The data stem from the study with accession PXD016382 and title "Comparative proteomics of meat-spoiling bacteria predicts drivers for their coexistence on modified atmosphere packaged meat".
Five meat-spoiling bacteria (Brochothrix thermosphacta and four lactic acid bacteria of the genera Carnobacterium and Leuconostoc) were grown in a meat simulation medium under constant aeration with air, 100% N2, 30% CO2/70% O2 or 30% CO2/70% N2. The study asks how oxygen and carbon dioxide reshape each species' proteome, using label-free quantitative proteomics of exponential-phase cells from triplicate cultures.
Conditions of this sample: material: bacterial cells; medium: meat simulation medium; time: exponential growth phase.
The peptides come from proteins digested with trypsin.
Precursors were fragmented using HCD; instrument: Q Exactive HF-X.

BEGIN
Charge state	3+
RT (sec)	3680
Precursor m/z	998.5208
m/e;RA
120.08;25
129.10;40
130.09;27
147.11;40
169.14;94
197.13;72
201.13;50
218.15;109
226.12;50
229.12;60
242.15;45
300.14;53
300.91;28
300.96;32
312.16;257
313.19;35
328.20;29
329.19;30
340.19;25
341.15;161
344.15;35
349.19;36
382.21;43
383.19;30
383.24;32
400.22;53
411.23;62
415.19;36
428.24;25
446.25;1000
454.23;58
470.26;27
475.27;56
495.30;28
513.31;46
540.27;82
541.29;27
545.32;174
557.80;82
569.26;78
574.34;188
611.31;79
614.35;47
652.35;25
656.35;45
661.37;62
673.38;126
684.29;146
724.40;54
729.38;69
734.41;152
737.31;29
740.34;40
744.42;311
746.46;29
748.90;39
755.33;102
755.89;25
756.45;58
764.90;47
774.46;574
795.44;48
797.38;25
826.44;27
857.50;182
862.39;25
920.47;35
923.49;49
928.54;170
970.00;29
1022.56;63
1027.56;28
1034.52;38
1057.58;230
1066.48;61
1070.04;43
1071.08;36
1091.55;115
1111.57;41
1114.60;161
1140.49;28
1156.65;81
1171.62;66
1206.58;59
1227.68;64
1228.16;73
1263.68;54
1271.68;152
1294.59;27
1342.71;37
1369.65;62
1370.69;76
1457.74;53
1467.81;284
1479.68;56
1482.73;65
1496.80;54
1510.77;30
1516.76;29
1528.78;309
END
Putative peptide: unknown
Measured neutral mass: 2992.541 Da